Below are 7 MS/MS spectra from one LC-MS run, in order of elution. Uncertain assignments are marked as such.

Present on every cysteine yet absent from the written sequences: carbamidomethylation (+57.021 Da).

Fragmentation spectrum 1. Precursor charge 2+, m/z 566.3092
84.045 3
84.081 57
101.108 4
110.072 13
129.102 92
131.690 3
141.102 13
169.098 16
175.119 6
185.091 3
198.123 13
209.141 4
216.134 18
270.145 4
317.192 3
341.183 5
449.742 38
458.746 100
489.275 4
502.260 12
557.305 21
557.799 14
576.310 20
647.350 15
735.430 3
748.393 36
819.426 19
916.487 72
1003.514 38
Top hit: KSPATASTAAAR (confidence 0.99)
Formula: C46H82N16O17
Calculated monoisotopic mass: 1130.6044 Da
Mass error: -0.5 ppm
Share of listed intensity explained: 82%
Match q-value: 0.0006
Interpreted peaks: {"175.119": "y1", "317.192": "y3", "489.275": "y5", "576.310": "y6", "647.350": "y7", "748.393": "y8", "819.426": "y9", "916.487": "y10", "458.746": "y10 2+", "1003.514": "y11", "502.260": "y11 2+", "216.134": "b2", "449.742": "y10-H2O 2+", "198.123": "b2-H2O", "270.145": "b6-NH3 2+", "101.108": "a1", "557.305": "precursor-H2O 2+", "557.799": "precursor-NH3 2+", "141.102": "internal PA-CO", "169.098": "internal PA", "185.091": "internal SP", "341.183": "internal PATA", "84.081": "immonium K-NH3"}

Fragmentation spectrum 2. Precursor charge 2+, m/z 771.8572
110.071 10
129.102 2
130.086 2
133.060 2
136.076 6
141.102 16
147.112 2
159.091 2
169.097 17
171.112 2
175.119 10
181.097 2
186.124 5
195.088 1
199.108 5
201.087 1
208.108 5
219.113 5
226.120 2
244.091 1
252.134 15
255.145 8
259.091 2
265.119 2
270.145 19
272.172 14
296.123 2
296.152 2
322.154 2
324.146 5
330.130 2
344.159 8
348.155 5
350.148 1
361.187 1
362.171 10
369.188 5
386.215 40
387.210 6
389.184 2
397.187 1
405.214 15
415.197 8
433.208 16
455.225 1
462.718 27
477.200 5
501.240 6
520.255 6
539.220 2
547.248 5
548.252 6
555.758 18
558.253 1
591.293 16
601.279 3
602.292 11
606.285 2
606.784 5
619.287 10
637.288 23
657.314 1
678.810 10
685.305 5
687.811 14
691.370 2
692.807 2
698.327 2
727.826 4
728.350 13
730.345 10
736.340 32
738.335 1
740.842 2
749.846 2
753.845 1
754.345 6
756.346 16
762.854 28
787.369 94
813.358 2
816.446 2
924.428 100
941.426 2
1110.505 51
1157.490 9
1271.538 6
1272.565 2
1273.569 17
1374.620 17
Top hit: APTYWHGQTDNPR (confidence 0.99)
Formula: C68H95N21O21
Calculated monoisotopic mass: 1541.7011 Da
Mass error: -0.8 ppm
Share of listed intensity explained: 89%
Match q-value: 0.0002
Interpreted peaks: {"175.119": "y1", "272.172": "y2", "386.215": "y3", "501.240": "y4", "602.292": "y5", "730.345": "y6", "787.369": "y7", "924.428": "y8", "462.718": "y8 2+", "1110.505": "y9", "555.758": "y9 2+", "1273.569": "y10", "637.288": "y10 2+", "1374.620": "y11", "687.811": "y11 2+", "736.340": "y12 2+", "169.097": "b2", "270.145": "b3", "433.208": "b4", "619.287": "b5", "756.346": "b6", "941.426": "b8", "1157.490": "b10", "1271.538": "b11", "255.145": "y2-NH3", "369.188": "y3-NH3", "547.248": "y9-NH3 2+", "678.810": "y11-H2O 2+", "727.826": "y12-NH3 2+", "252.134": "b3-H2O", "415.197": "b4-H2O", "601.279": "b5-H2O", "738.335": "b6-H2O", "141.102": "a2", "405.214": "a4", "591.293": "a5", "728.350": "a6", "762.854": "precursor-H2O 2+", "171.112": "internal PT-CO", "181.097": "internal PT-H2O", "195.088": "internal HG", "199.108": "internal PT", "265.119": "internal TY", "296.152": "internal WH-CO", "322.154": "internal YW-CO", "324.146": "internal WH", "344.159": "internal PTY-H2O", "350.148": "internal YW", "362.171": "internal PTY", "548.252": "internal PTYW", "685.305": "internal PTYWH", "110.071": "immonium H", "136.076": "immonium Y", "159.091": "immonium W"}

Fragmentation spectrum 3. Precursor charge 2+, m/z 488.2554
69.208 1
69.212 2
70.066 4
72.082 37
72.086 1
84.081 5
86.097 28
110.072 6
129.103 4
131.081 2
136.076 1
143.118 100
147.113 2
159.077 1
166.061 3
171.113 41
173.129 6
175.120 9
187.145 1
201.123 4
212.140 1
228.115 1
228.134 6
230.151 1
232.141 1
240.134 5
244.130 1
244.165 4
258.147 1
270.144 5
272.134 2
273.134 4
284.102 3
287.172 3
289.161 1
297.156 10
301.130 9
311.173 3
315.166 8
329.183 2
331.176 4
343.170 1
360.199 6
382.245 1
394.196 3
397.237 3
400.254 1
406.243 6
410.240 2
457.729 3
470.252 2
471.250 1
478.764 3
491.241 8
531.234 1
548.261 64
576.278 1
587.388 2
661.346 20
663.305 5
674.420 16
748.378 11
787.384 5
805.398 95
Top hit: AVGSIGMANR (confidence 0.99)
Formula: C39H70N14O13S
Calculated monoisotopic mass: 974.4967 Da
Mass error: -0.5 ppm
Share of listed intensity explained: 81%
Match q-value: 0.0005
Interpreted peaks: {"175.120": "y1", "289.161": "y2", "360.199": "y3", "491.241": "y4", "548.261": "y5", "661.346": "y6", "331.176": "y6 2+", "748.378": "y7", "805.398": "y8", "171.113": "b2", "228.134": "b3", "315.166": "b4", "272.134": "y2-NH3", "343.170": "y3-NH3", "531.234": "y5-NH3", "787.384": "y8-H2O", "394.196": "y8-H2O 2+", "297.156": "b4-H2O", "410.240": "b5-H2O", "143.118": "a2", "287.172": "a4", "173.129": "internal SI-CO", "201.123": "internal SI", "240.134": "internal GSI-H2O", "244.130": "internal VGS", "258.147": "internal GSI", "72.082": "immonium V", "86.097": "immonium L/I"}

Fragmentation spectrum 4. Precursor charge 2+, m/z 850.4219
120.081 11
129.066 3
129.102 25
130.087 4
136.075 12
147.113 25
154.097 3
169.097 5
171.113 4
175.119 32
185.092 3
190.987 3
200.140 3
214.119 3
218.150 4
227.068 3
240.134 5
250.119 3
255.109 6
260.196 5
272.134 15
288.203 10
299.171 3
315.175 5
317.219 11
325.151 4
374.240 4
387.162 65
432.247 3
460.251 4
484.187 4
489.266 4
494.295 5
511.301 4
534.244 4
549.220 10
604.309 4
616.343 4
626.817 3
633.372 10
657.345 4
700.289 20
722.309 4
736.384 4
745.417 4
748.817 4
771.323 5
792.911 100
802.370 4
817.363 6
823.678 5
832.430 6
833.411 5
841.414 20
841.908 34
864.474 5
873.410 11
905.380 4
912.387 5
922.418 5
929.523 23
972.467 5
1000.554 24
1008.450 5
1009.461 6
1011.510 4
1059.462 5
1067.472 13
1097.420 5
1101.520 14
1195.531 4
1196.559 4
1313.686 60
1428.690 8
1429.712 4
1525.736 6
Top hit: DRDPSEAPAGAPYVVR (confidence 0.90)
Formula: C73H114N22O25
Calculated monoisotopic mass: 1698.8325 Da
Mass error: -1.9 ppm
Share of listed intensity explained: 60%
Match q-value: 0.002
Interpreted peaks: {"175.119": "y1", "633.372": "y5", "929.523": "y9", "1000.554": "y10", "1313.686": "y13", "657.345": "y13 2+", "792.911": "y15 2+", "272.134": "b2", "387.162": "b3", "700.289": "b6", "771.323": "b7", "1067.472": "b11", "534.244": "b11 2+", "1525.736": "b15", "616.343": "y5-NH3", "255.109": "b2-NH3", "841.414": "precursor-H2O 2+", "841.908": "precursor-NH3 2+", "129.066": "internal AG", "169.097": "internal AP", "185.092": "internal PS", "240.134": "internal APA", "136.075": "immonium Y"}

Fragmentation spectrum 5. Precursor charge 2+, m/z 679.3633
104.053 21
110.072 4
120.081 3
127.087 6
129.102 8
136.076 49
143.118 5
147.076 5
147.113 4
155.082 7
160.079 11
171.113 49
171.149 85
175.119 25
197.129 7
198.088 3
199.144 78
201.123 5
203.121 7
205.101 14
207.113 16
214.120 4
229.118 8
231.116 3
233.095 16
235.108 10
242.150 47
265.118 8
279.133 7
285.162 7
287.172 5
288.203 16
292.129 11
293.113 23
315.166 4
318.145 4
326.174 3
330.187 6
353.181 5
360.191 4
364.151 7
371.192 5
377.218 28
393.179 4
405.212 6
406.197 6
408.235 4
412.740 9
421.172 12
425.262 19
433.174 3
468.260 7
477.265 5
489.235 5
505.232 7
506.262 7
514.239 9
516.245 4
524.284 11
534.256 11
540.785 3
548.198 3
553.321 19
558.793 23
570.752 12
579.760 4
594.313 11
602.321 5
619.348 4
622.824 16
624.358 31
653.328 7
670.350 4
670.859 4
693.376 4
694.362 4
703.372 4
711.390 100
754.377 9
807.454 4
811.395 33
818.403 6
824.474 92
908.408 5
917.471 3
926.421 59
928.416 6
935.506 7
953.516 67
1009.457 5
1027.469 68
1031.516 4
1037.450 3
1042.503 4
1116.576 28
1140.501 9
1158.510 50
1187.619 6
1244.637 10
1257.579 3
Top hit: LGAYEISAQHLR (confidence 0.50) / LGAYELSAQHLR (confidence 0.50)
Mass alone cannot separate the I and L versions.
Interpreted peaks under the best match: {"175.119": "y1", "288.203": "y2", "425.262": "y3", "553.321": "y4", "624.358": "y5", "711.390": "y6", "824.474": "y7", "412.740": "y7 2+", "953.516": "y8", "477.265": "y8 2+", "1116.576": "y9", "558.793": "y9 2+", "1187.619": "y10", "594.313": "y10 2+", "1244.637": "y11", "622.824": "y11 2+", "171.113": "b2", "242.150": "b3", "405.212": "b4", "534.256": "b5", "408.235": "y3-NH3", "693.376": "y6-H2O", "694.362": "y6-NH3", "807.454": "y7-NH3", "935.506": "y8-H2O", "468.260": "y8-H2O 2+", "516.245": "b5-H2O", "143.118": "a2", "377.218": "a4", "506.262": "a5", "201.123": "internal IS", "207.113": "internal AY-CO", "235.108": "internal AY", "265.118": "internal YE-CO", "292.129": "internal GAY", "293.113": "internal YE", "364.151": "internal AYE", "406.197": "internal YEI", "421.172": "internal GAYE", "110.072": "immonium H", "136.076": "immonium Y"}
Probable co-eluting peptide: VVMTDGTEFTTR [z=2] - b2 199.144, b3 330.187, y4 524.284, y5 653.328, y6 754.377, y7 811.395, y8 926.421, y9 1027.469, y10 1158.510, y11 1257.579

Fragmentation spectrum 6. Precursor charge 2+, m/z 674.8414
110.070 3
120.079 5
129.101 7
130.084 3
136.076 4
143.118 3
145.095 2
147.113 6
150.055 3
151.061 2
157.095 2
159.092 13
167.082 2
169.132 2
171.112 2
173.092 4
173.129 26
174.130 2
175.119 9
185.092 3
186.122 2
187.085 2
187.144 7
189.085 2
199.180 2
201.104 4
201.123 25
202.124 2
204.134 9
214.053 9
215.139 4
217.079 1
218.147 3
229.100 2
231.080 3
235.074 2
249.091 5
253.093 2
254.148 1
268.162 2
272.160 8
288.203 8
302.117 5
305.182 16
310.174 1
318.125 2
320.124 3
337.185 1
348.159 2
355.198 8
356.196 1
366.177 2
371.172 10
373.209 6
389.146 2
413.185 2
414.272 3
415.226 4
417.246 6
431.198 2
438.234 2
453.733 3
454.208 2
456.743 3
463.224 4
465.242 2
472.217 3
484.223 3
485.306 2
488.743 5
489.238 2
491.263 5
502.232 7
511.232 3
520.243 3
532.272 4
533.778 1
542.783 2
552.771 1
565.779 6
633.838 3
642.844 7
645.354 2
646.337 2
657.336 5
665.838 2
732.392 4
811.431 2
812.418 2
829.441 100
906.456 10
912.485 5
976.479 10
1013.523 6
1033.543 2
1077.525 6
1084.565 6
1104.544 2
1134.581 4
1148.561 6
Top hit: SLATM[Oxidation]PSLDELR (confidence 0.99)
Formula: C56H97N15O21S
Calculated monoisotopic mass: 1347.6704 Da
Mass error: -1.6 ppm
Share of listed intensity explained: 57%
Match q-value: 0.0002
Interpreted peaks: {"175.119": "y1", "288.203": "y2", "417.246": "y3", "532.272": "y4", "645.354": "y5", "732.392": "y6", "829.441": "y7", "415.226": "y7 2+", "976.479": "y8", "488.743": "y8 2+", "1077.525": "y9", "1148.561": "y10", "201.123": "b2", "272.160": "b3", "373.209": "b4", "520.243": "b5", "811.431": "y7-H2O", "812.418": "y7-NH3", "456.743": "y8-CH4SO 2+", "1013.523": "y9-CH4SO", "1084.565": "y10-CH4SO", "565.779": "y10-H2O 2+", "254.148": "b3-H2O", "355.198": "b4-H2O", "502.232": "b5-H2O", "173.129": "a2", "642.844": "precursor-CH4SO 2+", "665.838": "precursor-H2O 2+", "145.095": "internal AT-CO", "167.082": "internal PS-H2O", "173.092": "internal AT", "185.092": "internal PS", "231.080": "internal TM[Oxidation]-H2O", "249.091": "internal TM[Oxidation]", "174.130": "a2 isotope", "202.124": "b2 isotope"}

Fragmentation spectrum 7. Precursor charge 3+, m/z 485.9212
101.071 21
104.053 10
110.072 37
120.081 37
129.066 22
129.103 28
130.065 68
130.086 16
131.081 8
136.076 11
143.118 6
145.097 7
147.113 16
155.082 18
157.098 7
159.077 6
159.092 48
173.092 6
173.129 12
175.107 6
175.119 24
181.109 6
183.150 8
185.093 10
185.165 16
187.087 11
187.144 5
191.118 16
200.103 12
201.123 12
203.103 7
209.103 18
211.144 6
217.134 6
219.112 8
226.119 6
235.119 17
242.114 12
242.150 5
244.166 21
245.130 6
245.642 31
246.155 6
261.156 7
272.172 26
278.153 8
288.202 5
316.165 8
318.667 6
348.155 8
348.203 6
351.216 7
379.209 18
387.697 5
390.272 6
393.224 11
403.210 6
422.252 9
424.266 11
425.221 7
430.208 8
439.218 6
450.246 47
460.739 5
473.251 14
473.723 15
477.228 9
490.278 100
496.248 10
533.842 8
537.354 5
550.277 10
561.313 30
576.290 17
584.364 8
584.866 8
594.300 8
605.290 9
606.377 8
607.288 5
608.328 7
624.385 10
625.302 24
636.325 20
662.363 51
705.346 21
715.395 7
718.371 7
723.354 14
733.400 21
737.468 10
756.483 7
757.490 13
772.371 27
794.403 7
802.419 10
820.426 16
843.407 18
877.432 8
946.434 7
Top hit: HAGLAWSATAPFAR (confidence 0.99)
Formula: C67H98N20O17
Calculated monoisotopic mass: 1454.7419 Da
Mass error: -0.1 ppm
Share of listed intensity explained: 53%
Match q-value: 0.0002
Interpreted peaks: {"175.119": "y1", "246.155": "y2", "393.224": "y3", "490.278": "y4", "245.642": "y4 2+", "561.313": "y5", "662.363": "y6", "733.400": "y7", "820.426": "y8", "209.103": "b2", "379.209": "b4", "450.246": "b5", "636.325": "b6", "318.667": "b6 2+", "723.354": "b7", "473.251": "y4-NH3", "715.395": "y7-H2O", "802.419": "y8-H2O", "705.346": "b7-H2O", "877.432": "b9-H2O", "439.218": "b9-H2O 2+", "181.109": "a2", "351.216": "a4", "422.252": "a5", "608.328": "a6", "101.071": "internal AG-CO", "129.066": "internal AG", "131.081": "internal SA-CO", "145.097": "internal AT-CO", "155.082": "internal AT-H2O", "159.077": "internal SA", "173.092": "internal AT", "191.118": "internal FA-CO", "217.134": "internal PF-CO", "219.112": "internal FA", "242.150": "internal AGL", "245.130": "internal PF", "316.165": "internal APF", "110.072": "immonium H", "120.081": "immonium F", "159.092": "immonium W"}

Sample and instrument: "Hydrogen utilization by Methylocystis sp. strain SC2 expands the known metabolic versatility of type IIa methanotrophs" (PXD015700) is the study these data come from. The sample analysed here came from Methylocystis hydrogenophila. Sample details: strain: SC2; material: cells. Proteolysis was carried out with trypsin. Instrument of acquisition: Q Exactive.